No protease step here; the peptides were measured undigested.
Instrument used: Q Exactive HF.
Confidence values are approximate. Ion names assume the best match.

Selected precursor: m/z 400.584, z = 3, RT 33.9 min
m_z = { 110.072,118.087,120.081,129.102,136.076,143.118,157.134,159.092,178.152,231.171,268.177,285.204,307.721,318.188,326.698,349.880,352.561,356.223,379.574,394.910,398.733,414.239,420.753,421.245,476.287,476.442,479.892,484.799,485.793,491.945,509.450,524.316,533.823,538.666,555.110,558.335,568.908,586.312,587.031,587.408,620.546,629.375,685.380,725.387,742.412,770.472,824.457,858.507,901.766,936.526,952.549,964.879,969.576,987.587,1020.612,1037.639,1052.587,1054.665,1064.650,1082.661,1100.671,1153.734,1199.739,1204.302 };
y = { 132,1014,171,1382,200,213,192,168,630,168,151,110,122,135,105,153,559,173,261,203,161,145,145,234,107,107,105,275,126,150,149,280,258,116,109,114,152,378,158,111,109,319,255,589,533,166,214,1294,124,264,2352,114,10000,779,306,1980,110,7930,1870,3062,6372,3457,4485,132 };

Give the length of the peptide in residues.
It contains 9 residues.

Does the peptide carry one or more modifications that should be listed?
None to report.

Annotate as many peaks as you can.
m/z 118.09: y1
m/z 159.09: imm(W)
m/z 231.17: y2
m/z 268.18: b2-NH3
m/z 285.20: b2
m/z 307.72: y5^2
m/z 394.91: precursor-NH3^3
m/z 421.25: b6^2
m/z 476.29: b7-H2O^2
m/z 586.31: b4
m/z 725.39: b5-NH3
m/z 742.41: b5
m/z 824.46: b6-NH3
m/z 952.55: b7-NH3
m/z 969.58: b7
m/z 1054.67: a8
m/z 1064.65: b8-H2O
m/z 1082.66: b8
m/z 1199.74: precursor

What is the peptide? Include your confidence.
{"KRWDRVKIV": "99%"}